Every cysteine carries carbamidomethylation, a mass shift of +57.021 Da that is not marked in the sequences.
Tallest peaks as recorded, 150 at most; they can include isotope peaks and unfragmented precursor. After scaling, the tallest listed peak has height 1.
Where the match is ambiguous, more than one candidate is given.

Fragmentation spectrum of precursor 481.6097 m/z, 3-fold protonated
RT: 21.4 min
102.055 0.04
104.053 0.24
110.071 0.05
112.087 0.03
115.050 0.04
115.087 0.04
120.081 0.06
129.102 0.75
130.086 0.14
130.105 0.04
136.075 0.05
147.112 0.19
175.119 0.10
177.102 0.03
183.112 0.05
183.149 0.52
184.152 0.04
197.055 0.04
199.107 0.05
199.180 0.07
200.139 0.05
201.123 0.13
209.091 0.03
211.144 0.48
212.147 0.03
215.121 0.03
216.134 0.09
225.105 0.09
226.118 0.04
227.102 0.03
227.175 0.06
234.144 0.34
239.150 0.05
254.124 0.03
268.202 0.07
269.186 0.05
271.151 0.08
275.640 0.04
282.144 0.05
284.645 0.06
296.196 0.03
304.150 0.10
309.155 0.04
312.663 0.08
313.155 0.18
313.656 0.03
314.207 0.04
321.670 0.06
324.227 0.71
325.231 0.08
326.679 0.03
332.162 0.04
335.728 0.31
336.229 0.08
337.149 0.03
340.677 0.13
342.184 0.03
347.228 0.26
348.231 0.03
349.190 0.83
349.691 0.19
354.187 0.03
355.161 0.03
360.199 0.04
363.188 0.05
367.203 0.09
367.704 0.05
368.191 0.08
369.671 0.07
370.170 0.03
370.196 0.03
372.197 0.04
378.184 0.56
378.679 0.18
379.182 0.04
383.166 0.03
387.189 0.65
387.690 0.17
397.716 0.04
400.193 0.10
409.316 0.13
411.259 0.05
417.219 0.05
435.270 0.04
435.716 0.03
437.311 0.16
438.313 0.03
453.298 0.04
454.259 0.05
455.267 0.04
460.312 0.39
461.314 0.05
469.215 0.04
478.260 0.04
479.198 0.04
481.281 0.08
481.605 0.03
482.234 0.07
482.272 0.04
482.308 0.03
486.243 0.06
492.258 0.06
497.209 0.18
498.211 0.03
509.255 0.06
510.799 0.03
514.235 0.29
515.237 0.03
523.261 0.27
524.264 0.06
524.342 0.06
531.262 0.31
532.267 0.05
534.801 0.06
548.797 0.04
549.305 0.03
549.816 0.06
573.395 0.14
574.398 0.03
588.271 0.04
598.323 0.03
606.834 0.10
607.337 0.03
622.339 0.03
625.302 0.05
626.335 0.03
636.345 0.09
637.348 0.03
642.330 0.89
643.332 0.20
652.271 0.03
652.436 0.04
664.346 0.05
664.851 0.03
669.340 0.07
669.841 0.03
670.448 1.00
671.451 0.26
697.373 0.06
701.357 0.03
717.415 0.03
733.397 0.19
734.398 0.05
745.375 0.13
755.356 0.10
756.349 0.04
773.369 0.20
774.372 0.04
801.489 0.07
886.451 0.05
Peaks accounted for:
mz,ion
147.112,y1 +K
234.144,y2 +S
347.228,y3 +I
460.312,y4 +L
573.395,y5 +I
670.448,y6 +P
335.728,y6++
801.489,y7 +M
115.050,b2 +GG
271.151,b3 +R
400.193,b4 +E
514.235,b5 +N
642.330,b6 +K
321.670,b6++
773.369,b7 +M
387.189,b7++
435.716,b8++ +P
492.258,b9++ +I
548.797,b10++ +L
129.102,y1-H2O
130.086,y1-NH3
216.134,y2-H2O
652.436,y6-H2O
254.124,b3-NH3
383.166,b4-NH3
497.209,b5-NH3
625.302,b6-NH3
312.663,b6-H2O++
313.155,b6-NH3++
755.356,b7-H2O
756.349,b7-NH3
378.184,b7-H2O++
378.679,b7-NH3++
372.197,a4
486.243,a5
745.375,a7
481.605,prec+++
183.112,internal IS-H2O
183.149,internal PI-CO
199.180,internal IL-CO
201.123,internal IS
211.144,internal PI
227.175,internal IL
296.196,internal LIS-H2O
314.207,internal LIS
324.227,internal PIL
342.184,internal MPI
437.311,internal PILI
455.267,internal MPIL
524.342,internal PILIS
102.055,imm(E)
104.053,imm(M)
112.087,imm(R-NH3)
130.105,y1-H2O 13C
184.152,internal PI-CO 13C
212.147,internal PI 13C
313.656,b6-NH3++ 13C
325.231,internal PIL 13C
336.229,y6++ 13C
348.231,y3 13C
379.182,b7-NH3++ 13C
387.690,b7++ 13C
438.313,internal PILI 13C
461.314,y4 13C
498.211,b5-NH3 13C
515.237,b5 13C
574.398,y5 13C
643.332,b6 13C
671.451,y6 13C
774.372,b7 13C
Possible peptides: {"GGRENKMPILISK": "99%"}
Error: -0.2 ppm
Share of listed intensity explained: 68%
Bond coverage: 11 of 12
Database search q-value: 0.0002
Protein match: Alpha-1-syntrophin (SNTA1, Q13424)
Position in protein: 104-116
Species: Homo sapiens
Precursor neutral mass: 1441.807 Da

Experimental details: Sample origin: Homo sapiens. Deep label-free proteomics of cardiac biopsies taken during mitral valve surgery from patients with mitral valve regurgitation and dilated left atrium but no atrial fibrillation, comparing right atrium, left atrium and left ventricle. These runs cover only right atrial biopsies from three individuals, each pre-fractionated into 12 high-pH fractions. Digestion of the proteins employed trypsin. Measured on Q Exactive (HCD).